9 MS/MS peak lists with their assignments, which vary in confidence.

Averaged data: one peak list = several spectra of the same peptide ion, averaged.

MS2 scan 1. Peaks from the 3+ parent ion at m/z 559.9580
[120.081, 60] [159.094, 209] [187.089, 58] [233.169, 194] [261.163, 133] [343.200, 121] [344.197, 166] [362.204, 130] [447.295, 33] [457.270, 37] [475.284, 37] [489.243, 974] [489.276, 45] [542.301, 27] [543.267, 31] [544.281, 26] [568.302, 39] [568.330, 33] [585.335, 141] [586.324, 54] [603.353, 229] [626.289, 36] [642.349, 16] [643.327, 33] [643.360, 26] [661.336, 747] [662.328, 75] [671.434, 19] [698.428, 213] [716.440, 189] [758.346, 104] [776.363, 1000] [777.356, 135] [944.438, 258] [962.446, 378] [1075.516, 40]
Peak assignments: y4 at 489.243; y6 at 661.336; y7 at 776.363; y8 at 962.446; y9 at 1075.516; b2 at 261.163; b3 at 362.204; b4 at 475.284; b5 at 603.353; b6 at 716.440; y5-NH3 at 543.267; y6-H2O at 643.327; y7-H2O at 758.346; y8-H2O at 944.438; b3-H2O at 344.197; b4-H2O at 457.270; b5-H2O at 585.335; b5-NH3 at 586.324; b6-H2O at 698.428; a2 at 233.169; a4 at 447.295; internal TLQ at 343.200; imm F at 120.081; imm W at 159.094; y6 M+1 at 662.328; y7 M+1 at 777.356
Putative IDs:
#1 LFTLQIWDTAGQER - 99%
Modified residues: none
Calculated mass: 1676.8522 Da
Explained intensity: 95%

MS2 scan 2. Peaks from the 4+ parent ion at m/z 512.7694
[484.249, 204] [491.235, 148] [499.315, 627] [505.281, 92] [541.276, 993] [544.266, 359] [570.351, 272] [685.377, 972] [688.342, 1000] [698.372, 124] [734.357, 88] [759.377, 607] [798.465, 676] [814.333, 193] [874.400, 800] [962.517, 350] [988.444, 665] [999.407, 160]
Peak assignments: y5 at 541.276; y6 at 688.342; y7 at 759.377; y8 at 874.400; y9 at 988.444; b5 at 499.315; b6 at 570.351; b7 at 685.377; b8 at 798.465; internal DLYV at 491.235
Putative IDs:
#1 KLASVADLYVNDAFGTAHR - 99%
Modified residues: none
Calculated mass: 2047.0487 Da
Explained intensity: 81%

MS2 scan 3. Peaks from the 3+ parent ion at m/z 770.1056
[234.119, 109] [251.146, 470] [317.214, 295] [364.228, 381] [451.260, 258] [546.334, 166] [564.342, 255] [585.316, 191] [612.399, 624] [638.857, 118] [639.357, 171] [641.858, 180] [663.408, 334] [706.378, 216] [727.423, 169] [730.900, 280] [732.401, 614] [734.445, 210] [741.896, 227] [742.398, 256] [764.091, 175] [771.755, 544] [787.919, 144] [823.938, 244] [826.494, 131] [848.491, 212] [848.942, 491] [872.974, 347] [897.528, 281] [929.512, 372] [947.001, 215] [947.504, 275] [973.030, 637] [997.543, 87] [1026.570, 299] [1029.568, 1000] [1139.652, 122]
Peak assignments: y3 at 317.214; y6 at 612.399; y7 at 727.423; y8 at 826.494; y9 at 897.528; y10 at 1026.570; y11 at 1139.652; y12^2 at 638.857; y14^2 at 730.900; y15^2 at 787.919; y17^2 at 872.974; y18^2 at 929.512; y19^2 at 973.030; y20^2 at 1029.568; y21^3 at 732.401; b2 at 251.146; b3 at 364.228; b4 at 451.260; b5 at 564.342; b6 at 663.408; b7 at 734.445; b8 at 848.491; b11^2 at 585.316; b12^2 at 641.858; b13^2 at 706.378; b14^2 at 741.896; b16^2 at 848.942; b18^2 at 947.001; b5-H2O at 546.334; parent-H2O^3 at 764.091; y12^2 M+1 at 639.357; b14^2 M+1 at 742.398; b18^2 M+1 at 947.504
Putative IDs:
#1 IHLSLVANPSHLEAVDPVVIGK - 99%
Modified residues: none
Calculated mass: 2307.2951 Da
Explained intensity: 91%

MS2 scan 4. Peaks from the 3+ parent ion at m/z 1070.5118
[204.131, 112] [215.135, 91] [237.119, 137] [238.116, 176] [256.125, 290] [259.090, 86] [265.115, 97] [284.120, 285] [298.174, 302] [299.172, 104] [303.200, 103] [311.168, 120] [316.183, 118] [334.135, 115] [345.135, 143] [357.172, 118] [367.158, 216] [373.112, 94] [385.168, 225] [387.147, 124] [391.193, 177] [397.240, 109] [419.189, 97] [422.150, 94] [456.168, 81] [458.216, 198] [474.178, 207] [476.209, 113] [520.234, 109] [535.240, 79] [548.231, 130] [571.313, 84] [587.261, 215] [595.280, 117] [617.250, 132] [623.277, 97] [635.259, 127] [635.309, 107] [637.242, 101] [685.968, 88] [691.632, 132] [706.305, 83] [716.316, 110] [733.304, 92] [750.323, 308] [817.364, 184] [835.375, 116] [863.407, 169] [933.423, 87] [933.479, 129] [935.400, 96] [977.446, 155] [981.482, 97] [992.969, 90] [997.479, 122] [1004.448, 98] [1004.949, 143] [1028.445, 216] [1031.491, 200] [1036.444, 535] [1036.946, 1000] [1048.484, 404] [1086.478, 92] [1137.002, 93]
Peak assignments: y5^2 at 298.174; y18^2 at 992.969; b4 at 357.172
Putative IDs:
#1 LGADPDC[Carbamidomethyl]ILNGVPLEDFGNGHPDPNLTYAK - 60%

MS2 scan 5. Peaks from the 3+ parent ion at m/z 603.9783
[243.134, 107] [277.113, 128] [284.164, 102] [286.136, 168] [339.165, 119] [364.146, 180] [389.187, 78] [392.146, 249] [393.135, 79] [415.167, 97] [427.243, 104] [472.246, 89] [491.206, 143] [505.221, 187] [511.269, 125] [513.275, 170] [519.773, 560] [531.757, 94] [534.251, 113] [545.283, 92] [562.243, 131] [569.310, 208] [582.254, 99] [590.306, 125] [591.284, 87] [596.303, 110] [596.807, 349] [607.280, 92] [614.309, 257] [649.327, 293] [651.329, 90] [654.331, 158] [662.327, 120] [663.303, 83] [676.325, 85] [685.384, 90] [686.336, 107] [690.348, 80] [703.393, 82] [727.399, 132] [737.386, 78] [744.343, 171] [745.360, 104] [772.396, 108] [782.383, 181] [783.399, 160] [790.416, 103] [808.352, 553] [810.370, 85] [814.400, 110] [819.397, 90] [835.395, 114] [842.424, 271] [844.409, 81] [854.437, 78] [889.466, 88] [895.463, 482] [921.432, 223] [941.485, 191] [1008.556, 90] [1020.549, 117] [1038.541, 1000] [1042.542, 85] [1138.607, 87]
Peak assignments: y5 at 607.280; y8 at 808.352; y9 at 921.432; b4 at 427.243; b5 at 590.306; b6 at 703.393; b7 at 889.466; y8-CH4SO at 744.343; b6-H2O at 685.384
Putative IDs:
#1 IIAEYIWIGGSGM[Oxidation]DLR - 90%
Modified residues: oxidation on M13
Calculated mass: 1808.9131 Da
Explained intensity: 15%

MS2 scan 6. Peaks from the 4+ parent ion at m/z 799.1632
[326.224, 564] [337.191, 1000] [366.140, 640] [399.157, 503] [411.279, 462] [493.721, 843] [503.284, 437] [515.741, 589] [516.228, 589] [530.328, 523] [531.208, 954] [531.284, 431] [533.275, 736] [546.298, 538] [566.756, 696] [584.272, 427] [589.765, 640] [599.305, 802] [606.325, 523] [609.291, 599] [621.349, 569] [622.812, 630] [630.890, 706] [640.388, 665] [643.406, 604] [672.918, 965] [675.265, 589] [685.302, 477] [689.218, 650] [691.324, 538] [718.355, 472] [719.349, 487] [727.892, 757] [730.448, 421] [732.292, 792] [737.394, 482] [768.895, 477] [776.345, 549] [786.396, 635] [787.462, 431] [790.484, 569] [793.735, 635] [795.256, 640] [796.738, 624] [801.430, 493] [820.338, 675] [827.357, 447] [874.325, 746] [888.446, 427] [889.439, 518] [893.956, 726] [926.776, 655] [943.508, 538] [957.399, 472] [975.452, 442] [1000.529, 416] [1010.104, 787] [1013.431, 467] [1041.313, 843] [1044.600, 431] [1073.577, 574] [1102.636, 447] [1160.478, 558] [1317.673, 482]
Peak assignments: y4 at 530.328; y5 at 643.406; y6 at 730.448; y7 at 787.462; y10 at 1044.600; b6 at 675.265; b7 at 732.292; y13-H2O^2 at 621.349; y16-H2O^2 at 727.892; y19-H2O^2 at 893.956; y20-H2O^2 at 943.508; y21-NH3^2 at 1000.529; y22-H2O^2 at 1073.577; b8-H2O at 827.357; b10-NH3 at 1013.431; b11-NH3 at 1160.478
Putative IDs:
#1 LADNC[Carbamidomethyl]TGLQGFLVFNAVGGGTGSGLGSLLLER - 60%

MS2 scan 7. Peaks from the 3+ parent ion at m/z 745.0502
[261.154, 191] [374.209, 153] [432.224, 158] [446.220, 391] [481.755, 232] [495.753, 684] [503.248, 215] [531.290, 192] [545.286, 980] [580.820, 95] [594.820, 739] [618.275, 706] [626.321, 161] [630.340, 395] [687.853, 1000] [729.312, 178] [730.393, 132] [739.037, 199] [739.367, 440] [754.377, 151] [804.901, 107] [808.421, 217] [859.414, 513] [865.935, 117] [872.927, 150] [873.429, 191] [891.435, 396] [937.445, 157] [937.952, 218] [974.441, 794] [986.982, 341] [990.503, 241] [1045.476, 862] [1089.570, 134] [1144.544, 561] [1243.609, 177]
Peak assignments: y4 at 374.209; y5 at 503.248; y6 at 618.275; y8 at 859.414; y9 at 974.441; y10 at 1045.476; y11 at 1144.544; y12 at 1243.609; y17^2 at 872.927; y18^2 at 937.445; y19^2 at 986.982; b2 at 261.154; b5 at 626.321; b7 at 754.377; b8 at 891.435; b8^2 at 446.220; b9 at 990.503; b9^2 at 495.753; b10 at 1089.570; b10^2 at 545.286; b11^2 at 594.820; b12^2 at 630.340; b13^2 at 687.853; b15^2 at 808.421; b16^2 at 865.935; y7-NH3 at 729.312; b8-H2O at 873.429; parent-H2O^3 at 739.037; parent-NH3^3 at 739.367; y18^2 M+1 at 937.952
Putative IDs:
#1 LFVEHGAHVVVADIQDEAGAR - 99%
Modified residues: none
Calculated mass: 2232.1287 Da
Explained intensity: 93%

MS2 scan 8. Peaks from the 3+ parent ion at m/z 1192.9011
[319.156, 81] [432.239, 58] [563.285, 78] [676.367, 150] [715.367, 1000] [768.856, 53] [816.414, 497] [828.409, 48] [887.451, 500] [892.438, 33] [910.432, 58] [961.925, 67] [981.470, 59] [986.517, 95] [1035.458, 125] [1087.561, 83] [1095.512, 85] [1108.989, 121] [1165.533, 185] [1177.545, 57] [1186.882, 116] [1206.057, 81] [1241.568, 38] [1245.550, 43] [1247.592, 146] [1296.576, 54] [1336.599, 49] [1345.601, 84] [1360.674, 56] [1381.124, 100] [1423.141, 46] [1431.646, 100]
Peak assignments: y3 at 319.156; y4 at 432.239; y6 at 715.367; y7 at 816.414; y8 at 887.451; y9 at 986.517; y10 at 1087.561; y11 at 1247.592; y12 at 1360.674; y21^2 at 1177.545; y22^2 at 1206.057; y23^2 at 1241.568; b6 at 563.285; b7 at 676.367; b9 at 910.432; b10 at 981.470; b11 at 1095.512; b20^2 at 961.925; b21^2 at 1035.458; b22^2 at 1108.989; b23^2 at 1165.533; b24^2 at 1245.550; b26^2 at 1345.601; b27^2 at 1381.124; b28^2 at 1431.646; b26-H2O^2 at 1336.599; b28-NH3^2 at 1423.141; parent-H2O^3 at 1186.882
Putative IDs:
#1 HTAPGVLSM[Oxidation]ANAGPNTN[Deamidated]GSQFFIC[Carbamidomethyl]TVATPWLDGK - 70%
#2 HTAPGVLSM[Oxidation]ANAGPN[Deamidated]TNGSQFFIC[Carbamidomethyl]TVATPWLDGK - 20%
#3 HTAPGVLSM[Oxidation]ANAGPNTNGSQ[Deamidated]FFIC[Carbamidomethyl]TVATPWLDGK - 5%

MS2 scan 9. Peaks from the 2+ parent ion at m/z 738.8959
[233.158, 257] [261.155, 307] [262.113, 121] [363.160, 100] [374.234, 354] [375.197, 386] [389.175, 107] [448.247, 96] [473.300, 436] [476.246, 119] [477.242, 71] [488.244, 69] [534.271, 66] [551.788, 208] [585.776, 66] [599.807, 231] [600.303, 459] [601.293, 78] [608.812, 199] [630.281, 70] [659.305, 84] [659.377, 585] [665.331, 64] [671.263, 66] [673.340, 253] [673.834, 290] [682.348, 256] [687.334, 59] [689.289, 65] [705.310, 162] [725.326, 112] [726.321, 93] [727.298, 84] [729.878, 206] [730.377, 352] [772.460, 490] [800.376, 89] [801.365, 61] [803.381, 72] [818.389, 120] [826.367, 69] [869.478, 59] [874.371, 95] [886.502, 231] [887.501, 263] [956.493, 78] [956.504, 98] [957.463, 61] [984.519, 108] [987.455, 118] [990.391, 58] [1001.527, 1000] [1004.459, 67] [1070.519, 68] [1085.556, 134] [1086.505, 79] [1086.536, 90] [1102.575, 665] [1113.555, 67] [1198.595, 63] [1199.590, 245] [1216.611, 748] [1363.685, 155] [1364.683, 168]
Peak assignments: y3 at 374.234; y4 at 473.300; y5 at 659.377; y6 at 772.460; y7 at 886.502; y8 at 1001.527; y9 at 1102.575; y9^2 at 551.788; y10 at 1216.611; y10^2 at 608.812; y11 at 1363.685; y11^2 at 682.348; b2 at 261.155; b3 at 375.197; b4 at 476.246; b6 at 705.310; b7 at 818.389; b8 at 1004.459; y7-NH3 at 869.478; y10-H2O at 1198.595; y10-H2O^2 at 599.807; y10-NH3^2 at 600.303; y11-H2O^2 at 673.340; y11-NH3^2 at 673.834; b7-H2O at 800.376; b7-NH3 at 801.365; b8-NH3 at 987.455; b9-NH3 at 1086.505; a2 at 233.158; a4 at 448.247; parent-H2O^2 at 729.878; parent-NH3^2 at 730.377; internal FN at 262.113; internal FNT at 363.160; b4 M+1 at 477.242; y11 M+1 at 1364.683
Putative IDs:
#1 IFNTN[Deamidated]NLWVNLK - 75%
#2 IFNTNN[Deamidated]LWVNLK - 20%

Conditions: The sample originates from Zea mays. Method used for fragmentation: CID.